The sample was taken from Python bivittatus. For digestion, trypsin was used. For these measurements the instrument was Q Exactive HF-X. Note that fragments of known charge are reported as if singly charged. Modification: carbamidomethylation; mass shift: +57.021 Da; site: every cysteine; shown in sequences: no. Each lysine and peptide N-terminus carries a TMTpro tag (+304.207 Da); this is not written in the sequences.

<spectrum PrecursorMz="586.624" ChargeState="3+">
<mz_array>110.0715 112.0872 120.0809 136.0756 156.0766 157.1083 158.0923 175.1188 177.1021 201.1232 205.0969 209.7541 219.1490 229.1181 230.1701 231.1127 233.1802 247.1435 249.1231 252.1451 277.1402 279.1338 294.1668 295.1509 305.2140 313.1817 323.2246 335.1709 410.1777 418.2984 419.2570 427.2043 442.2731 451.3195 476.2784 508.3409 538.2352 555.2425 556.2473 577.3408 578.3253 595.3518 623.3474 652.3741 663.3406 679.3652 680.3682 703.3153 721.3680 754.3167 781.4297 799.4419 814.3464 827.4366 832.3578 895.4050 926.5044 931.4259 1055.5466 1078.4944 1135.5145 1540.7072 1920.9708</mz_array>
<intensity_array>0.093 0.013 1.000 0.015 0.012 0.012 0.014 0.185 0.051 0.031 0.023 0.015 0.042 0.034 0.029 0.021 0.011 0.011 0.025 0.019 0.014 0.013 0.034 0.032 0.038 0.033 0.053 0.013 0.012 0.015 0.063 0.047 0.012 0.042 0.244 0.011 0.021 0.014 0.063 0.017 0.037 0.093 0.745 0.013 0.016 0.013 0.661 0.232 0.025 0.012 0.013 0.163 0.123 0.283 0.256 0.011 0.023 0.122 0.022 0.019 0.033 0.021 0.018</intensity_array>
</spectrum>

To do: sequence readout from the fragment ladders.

The precursor at m/z 586.624 with charge 3+ has a neutral mass of 1756.850 Da.

With water plus a proton (19.018) as the starting point, the y ladder from the C-terminus reads:
y1 175.1188: +156.1010 = R
y3 427.2043: +252.0855 = perhaps D + H (order unknown)
y4 556.2473: +129.0430 = E
y5 703.3153: +147.0680 = F
y6 832.3578: +129.0425 = E
y7 931.4259: +99.0681 = V
y8 1078.4944: +147.0685 = F
y9 1135.5145: +57.0201 = G
Delta (MH+ - last y): 622.34 = an open gap

Stepping through the b ions from the N-terminus, beginning from a proton (1.007):
b1 419.2570: +418.2497 = N with the terminal +304.21
b2 476.2784: +57.0214 = G
b3 623.3474: +147.0690 = F
b4 680.3682: +57.0208 = G
b5 827.4366: +147.0684 = F
b6 926.5044: +99.0678 = V
b7 1055.5466: +129.0422 = E

Reading, N- to C-terminus: NGFGFVEFE{252.0855}R (unresolved stretches are given as masses).

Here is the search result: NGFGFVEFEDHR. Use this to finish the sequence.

DH accounts for the 252.0855 gap (calc. 252.086).
The whole peptide comes to 1756.849 Da, against 1756.850 measured.

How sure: 99%
Ions assigned: imm(H) = 110.0715; imm(R-NH3) = 112.0872; imm(F) = 120.0809; y1-H2O = 157.1083; y1-NH3 = 158.0923; y1 = 175.1188; int. GF-CO = 177.1021; int. VE-CO = 201.1232; int. GF = 205.0969; int. FV-CO = 219.1490; int. VE = 229.1181; int. FV = 247.1435; y2-H2O = 294.1668; y2-NH3 = 295.1509; cleaved tag = 305.2140; y3-NH3 = 410.1777; b1 = 419.2570; y3 = 427.2043; b2 = 476.2784; y4-H2O = 538.2352; y4 = 556.2473; a3 = 595.3518; b3 = 623.3474; a4 = 652.3741; b4-NH3 = 663.3406; b4 = 680.3682; y5 = 703.3153; a5 = 799.4419; y6-H2O = 814.3464; b5 = 827.4366; y6 = 832.3578; b6 = 926.5044; y7 = 931.4259; b7 = 1055.5466; y8 = 1078.4944; y9 = 1135.5145